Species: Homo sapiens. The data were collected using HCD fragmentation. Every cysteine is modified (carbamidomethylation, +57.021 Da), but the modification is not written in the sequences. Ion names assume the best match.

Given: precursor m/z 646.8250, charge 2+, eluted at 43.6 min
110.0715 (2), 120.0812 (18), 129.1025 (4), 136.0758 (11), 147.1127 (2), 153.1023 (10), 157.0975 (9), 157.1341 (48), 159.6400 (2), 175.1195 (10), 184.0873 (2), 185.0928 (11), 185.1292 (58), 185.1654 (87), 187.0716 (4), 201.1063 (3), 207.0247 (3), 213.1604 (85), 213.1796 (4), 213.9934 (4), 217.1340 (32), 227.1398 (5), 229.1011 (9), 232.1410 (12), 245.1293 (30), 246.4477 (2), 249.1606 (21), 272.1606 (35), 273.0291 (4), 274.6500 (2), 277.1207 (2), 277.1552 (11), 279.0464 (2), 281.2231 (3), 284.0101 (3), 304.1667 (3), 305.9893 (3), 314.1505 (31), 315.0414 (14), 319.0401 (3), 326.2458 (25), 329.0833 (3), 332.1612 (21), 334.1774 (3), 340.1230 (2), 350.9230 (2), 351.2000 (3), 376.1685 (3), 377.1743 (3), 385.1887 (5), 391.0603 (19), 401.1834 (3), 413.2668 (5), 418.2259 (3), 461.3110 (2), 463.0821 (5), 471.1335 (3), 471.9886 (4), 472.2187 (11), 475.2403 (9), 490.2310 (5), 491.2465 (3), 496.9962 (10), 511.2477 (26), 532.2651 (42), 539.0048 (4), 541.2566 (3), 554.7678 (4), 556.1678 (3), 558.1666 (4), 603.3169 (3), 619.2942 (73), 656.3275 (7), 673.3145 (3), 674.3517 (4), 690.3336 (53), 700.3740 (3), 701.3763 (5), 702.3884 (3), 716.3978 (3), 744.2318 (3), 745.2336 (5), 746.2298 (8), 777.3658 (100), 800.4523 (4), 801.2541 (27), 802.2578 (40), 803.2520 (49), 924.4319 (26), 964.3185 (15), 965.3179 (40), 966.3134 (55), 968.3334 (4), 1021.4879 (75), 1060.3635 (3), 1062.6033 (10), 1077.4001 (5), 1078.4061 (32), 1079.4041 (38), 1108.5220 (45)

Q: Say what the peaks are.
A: 175.1195 (y1) | 232.1410 (y2) | 418.2259 (y3) | 475.2403 (y4) | 532.2651 (y5) | 619.2942 (y6) | 690.3336 (y7) | 777.3658 (y8) | 924.4319 (y9) | 1021.4879 (y10) | 511.2477 (y10(2+)) | 1108.5220 (y11) | 554.7678 (y11(2+)) | 185.1292 (b2) | 272.1606 (b3) | 603.3169 (b6) | 674.3517 (b7) | 673.3145 (y7-17) | 351.2000 (b4-18) | 157.1341 (a2) | 157.0975 (int SP-28) | 185.0928 (int SP) | 217.1340 (int PF-28) | 245.1293 (int PF) | 314.1505 (int SPF-18) | 332.1612 (int SPF) | 490.2310 (int PFSAS) | 120.0812 (Imm-F)

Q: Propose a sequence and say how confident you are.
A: ALSPFSASGGWGR (very high)

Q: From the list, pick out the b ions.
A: b2, b3, b6 and b7.

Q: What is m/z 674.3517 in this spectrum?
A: m/z: 674.3517 | Ion: b7 | Description: the first 7 residues (ALSPFSA), charge 1+